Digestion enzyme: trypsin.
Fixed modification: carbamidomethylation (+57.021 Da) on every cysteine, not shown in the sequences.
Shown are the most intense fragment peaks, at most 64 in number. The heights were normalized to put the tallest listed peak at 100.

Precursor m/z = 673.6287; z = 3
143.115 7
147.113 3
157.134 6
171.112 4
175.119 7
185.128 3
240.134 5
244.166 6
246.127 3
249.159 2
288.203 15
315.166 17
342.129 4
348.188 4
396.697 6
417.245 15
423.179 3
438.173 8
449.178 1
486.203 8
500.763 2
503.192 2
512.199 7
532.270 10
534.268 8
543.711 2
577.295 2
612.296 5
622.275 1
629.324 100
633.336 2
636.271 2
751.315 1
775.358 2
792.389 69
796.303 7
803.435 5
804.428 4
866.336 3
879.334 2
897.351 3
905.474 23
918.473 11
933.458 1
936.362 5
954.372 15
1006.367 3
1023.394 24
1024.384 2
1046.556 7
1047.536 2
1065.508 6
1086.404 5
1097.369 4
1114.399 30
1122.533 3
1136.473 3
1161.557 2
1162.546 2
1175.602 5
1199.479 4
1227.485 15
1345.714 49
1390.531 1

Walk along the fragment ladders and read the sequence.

The neutral mass calculated from the precursor m/z 673.6287 and charge 3+ is 2017.864 Da.

y ions in order from the C-terminus, measured from water plus a proton (19.018):
y1 175.119: +156.101 = R
y2 288.203: +113.084 = L/I
y3 417.245: +129.042 = E
y4 532.270: +115.025 = D
y5 629.324: +97.054 = P
y6 792.389: +163.065 = Y
y7 905.474: +113.085 = L/I
y8 1065.508: +160.034 = C(+57.02)
y9 1122.533: +57.025 = G
From the final y ion to the full peptide (MH+): 896.34 = a gap, not read here

Reading from the N-terminal end, the b series starts at a proton (1.007):
b? 438.173: +437.166 = a gap, not read here
b? 636.271: +198.098 = a gap consistent with P + T
b? 796.303: +160.032 = C(+57.02)
b? 897.351: +101.048 = T
b? 954.372: +57.021 = G
b? 1114.399: +160.027 = C(+57.02)
b? 1227.485: +113.086 = L/I

Partial sequence: [gap 437.166][gap 198.098]CTGCLYPDELR. L = Leu or Ile.

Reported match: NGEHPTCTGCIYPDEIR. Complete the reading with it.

Gap 437.166 -> NGEH (437.166)
Gap 198.098 -> PT (198.100)
The whole peptide comes to 2017.862 Da, against 2017.864 measured.

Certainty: high
Fragment annotation:
* 175.12 = y1+
* 288.20 = y2+
* 417.25 = y3+
* 532.27 = y4+
* 629.32 = y5+
* 315.17 = y5++
* 792.39 = y6+
* 396.70 = y6++
* 905.47 = y7+
* 1065.51 = y8+
* 1122.53 = y9+
* 612.30 = y10++
* 438.17 = b4+
* 636.27 = b6+
* 796.30 = b7+
* 897.35 = b8+
* 449.18 = b8++
* 954.37 = b9+
* 1114.40 = b10+
* 1227.49 = b11+
* 866.34 = b15++
* 775.36 = y6-NH3+
* 879.33 = b8-H2O+
* 936.36 = b9-H2O+
* 1097.37 = b10-NH3+
* 1086.40 = a10+
* 342.13 = internal PDE